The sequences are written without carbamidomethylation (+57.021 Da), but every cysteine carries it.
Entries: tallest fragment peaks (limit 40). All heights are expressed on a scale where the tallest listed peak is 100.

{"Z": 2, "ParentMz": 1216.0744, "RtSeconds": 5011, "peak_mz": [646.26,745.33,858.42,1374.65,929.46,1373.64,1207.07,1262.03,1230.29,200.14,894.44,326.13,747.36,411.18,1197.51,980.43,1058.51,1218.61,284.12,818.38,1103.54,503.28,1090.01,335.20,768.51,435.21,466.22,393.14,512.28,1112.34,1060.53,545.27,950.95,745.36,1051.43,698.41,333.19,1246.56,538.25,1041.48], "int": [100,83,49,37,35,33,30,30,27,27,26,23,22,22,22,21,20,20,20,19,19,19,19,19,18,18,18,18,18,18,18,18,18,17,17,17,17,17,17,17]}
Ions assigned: {"y2 +WK": 333.19, "y12": 1373.64, "y17^2": 950.95, "b5": 646.26, "b6 +V": 745.33, "b7 +I": 858.42, "b8 +A": 929.46, "b9 +E": 1058.51, "precursor-H2O^2": 1207.07, "y12 iso1": 1374.65}
Best match: (+26)-IDFEDVIAEPEGTHSFDGIWK
ID confidence: 40%
Competing matches: something else (60%)
Measured neutral mass: 2430.134 Da

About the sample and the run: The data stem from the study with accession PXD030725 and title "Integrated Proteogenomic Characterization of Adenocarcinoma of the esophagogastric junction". Origin (species): Homo sapiens. Sample details: material: esophagogastric junction tissue. Enzyme used for proteolysis: trypsin. Instrument for these spectra: autoflex.